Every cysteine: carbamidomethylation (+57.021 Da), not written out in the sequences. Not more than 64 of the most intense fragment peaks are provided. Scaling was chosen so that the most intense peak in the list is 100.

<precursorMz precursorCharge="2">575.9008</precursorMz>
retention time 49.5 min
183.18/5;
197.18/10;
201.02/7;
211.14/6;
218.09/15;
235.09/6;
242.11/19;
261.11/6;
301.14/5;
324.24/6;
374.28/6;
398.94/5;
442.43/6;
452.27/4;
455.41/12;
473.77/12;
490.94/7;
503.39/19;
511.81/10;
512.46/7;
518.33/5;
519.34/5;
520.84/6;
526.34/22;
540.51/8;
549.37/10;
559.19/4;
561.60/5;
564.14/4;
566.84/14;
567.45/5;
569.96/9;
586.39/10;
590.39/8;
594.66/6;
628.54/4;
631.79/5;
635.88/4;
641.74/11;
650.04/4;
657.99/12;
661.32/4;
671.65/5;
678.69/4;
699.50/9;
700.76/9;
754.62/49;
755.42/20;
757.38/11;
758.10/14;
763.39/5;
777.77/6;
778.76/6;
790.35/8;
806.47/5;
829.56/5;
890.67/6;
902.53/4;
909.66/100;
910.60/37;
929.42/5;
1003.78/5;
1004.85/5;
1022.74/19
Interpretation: KLPLILVINK
Reliability: 0.99
Could also be: none
Molecular formula: C56H103N13O12
Calculated mass: 1149.7849 Da
Precursor error: +1.9 ppm
Bonds covered: 6 of 9
Source protein: Large ribosomal subunit assembly factor BipA (bipA, U1FAX6)
Residues: 127-136
Taxon: Cutibacterium granulosum
Neutral mass: 1149.787 Da
Peak identities: 909.66 = y8, 910.60 = y8 iso1, 242.11 = b2, 1022.74 = y9, 566.84 = parent-H2O^2, 455.41 = y8^2 or y4-H2O, 511.81 = y9^2, 586.39 = y5, 699.50 = y6, 374.28 = y3, 261.11 = y2, 890.67 = b8, 452.27 = b4

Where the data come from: Sample origin: Cutibacterium granulosum DSM 20700. Enzyme: trypsin. Instrument: Orbitrap Fusion Lumos; fragmentation: CID. Fragments were measured at unit resolution, so match them within 0.5 m/z.